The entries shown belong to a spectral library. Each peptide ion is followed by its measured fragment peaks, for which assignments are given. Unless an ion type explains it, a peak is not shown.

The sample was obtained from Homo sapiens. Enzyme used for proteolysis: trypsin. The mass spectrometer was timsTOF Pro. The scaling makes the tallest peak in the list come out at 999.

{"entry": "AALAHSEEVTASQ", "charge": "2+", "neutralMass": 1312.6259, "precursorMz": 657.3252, "peak_mz": [217.085,234.113,287.135,354.143,388.186,405.198,406.192,436.268,464.268,496.247,505.255,531.775,551.297,648.310,652.343,662.321,680.334,791.375,809.379,880.457,890.434,908.445,991.485,1009.490,1052.535,1058.464,1062.524,1080.536,1139.568,1149.546,1167.568], "I": [74,141,66,57,77,48,64,51,159,235,256,64,172,131,70,93,274,106,927,118,56,999,504,263,99,128,437,339,68,193,366], "annotation": ["y2-17","y2","y3-18","internal HSE","y4-18","b8^2","y4","a5","b5","b10-18^2","y5","b11-18^2","b6","precursor-18^2","a7","b7-18","b7","b8-18","b8","a9","b9-18","b9","b10-18","b10","a11","y10","b11-18","b11","a12","b12-18","b12"]}
ID confidence: very strong

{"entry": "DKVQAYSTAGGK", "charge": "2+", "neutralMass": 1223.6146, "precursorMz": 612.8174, "peak_mz": [261.155,315.207,325.186,332.195,343.200,432.716,433.245,438.220,471.254,514.296,520.276,542.288,603.808,604.304,683.336,754.372,864.425,865.400,882.432,981.501,1021.507,1078.513], "I": [72,64,108,158,120,46,175,42,46,85,267,107,90,207,608,503,54,207,999,473,80,40], "annotation": ["y3","a3","b3-18","y4","b3","y9-18^2","y5","b8-18^2","b4","a5","y6","b5","precursor-18^2","precursor-17^2","y7","y8","y9-18","y9-17","y9","y10","b10","b11"]}
ID confidence: very strong

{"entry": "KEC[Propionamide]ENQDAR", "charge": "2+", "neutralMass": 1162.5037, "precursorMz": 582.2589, "peak_mz": [246.158,432.189,472.214,489.244,573.255,573.750,603.285,675.271,732.329,888.374,889.354,906.375,918.360,1018.391,1035.414], "I": [467,75,121,87,139,642,347,69,315,109,113,999,588,62,814], "annotation": ["y2","b3","y4-17","y4","precursor-18^2","precursor-17^2","y5","b5","y6","y7-18","y7-17","y7","b7","y8-17","y8"]}
ID confidence: very strong

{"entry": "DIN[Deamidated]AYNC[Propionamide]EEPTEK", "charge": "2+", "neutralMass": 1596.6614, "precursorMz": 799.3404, "peak_mz": [300.157,344.148,359.188,387.187,397.172,415.185,456.250,464.179,474.257,510.714,550.253,578.248,585.285,592.251,603.297,676.278,685.284,692.294,714.333,732.341,741.835,790.335,790.834,866.329,906.387,1003.405,1020.429,1124.421,1166.479,1183.491,1254.521,1369.561,1370.557], "I": [51,52,51,147,44,303,50,60,999,35,121,126,43,274,304,135,649,52,80,401,57,164,216,39,522,76,829,82,83,605,54,388,425], "annotation": ["internal IN[Deamidated]A","b3","y3-18","a4","b4-18","b4","y4-18","internal N[Deamidated]AYN","y4","y8^2","a5","b5","y5-18","y9^2","y5","y11-18^2","y11^2","b6","y6-18","y6","y12^2","precursor-18^2","precursor-17^2","b7","y7","y8-17","y8","b9","y9-17","y9","y10","y11","y11 iso1"]}
ID confidence: very strong

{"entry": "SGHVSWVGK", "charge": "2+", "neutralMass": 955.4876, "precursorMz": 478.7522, "peak_mz": [282.120,324.169,381.188,406.724,450.208,468.221,472.250,576.314,626.302,636.291,654.301,675.377,753.366], "I": [570,231,353,472,655,500,153,999,280,682,385,287,261], "annotation": ["b3","internal HVS","b4","y7^2","b5-18","b5","y4-17","y5","a6","b6-18","b6","y6","b7"]}
ID confidence: very strong